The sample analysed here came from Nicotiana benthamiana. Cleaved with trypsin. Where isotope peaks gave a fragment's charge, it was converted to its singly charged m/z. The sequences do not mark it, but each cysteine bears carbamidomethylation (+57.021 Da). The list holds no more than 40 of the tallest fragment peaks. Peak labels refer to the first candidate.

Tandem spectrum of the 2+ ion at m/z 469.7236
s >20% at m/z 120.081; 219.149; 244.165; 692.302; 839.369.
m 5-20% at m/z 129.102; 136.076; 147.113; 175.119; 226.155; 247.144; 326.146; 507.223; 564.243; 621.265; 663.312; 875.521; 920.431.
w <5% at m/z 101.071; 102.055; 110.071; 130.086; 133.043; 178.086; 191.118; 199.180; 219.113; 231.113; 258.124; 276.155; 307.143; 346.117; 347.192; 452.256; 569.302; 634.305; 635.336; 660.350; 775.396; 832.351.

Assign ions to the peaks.
y1 +K (147.113) | y2 +E (276.155) | y3 +A (347.192) | y4 +C (507.223) | y5 +N (621.265) | y6 +A (692.302) | y7 +F (839.369) | b2 +VF (247.144) | y1-H2O (129.102) | y1-NH3 (130.086) | a2 (219.149) | int(FA-CO) (191.118) | int(FA) (219.113) | int(ANC) (346.117) | imm E (102.055) | imm F (120.081) | imm C(cam) (133.043)

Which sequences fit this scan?
VFANCAEK
Conf.: very strong

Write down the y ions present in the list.
y1, y2, y3, y4, y5, y6 and y7.

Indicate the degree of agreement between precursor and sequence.
The m/z calculates to 469.7237, so the error is -0.1 ppm.

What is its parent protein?
Neurofilament heavy polypeptide isoform X1 (LOC104245078, A0A1U7Y487, Nicotiana sylvestris), residues 218 to 225 (shared; other genes: 2).

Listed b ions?
b2.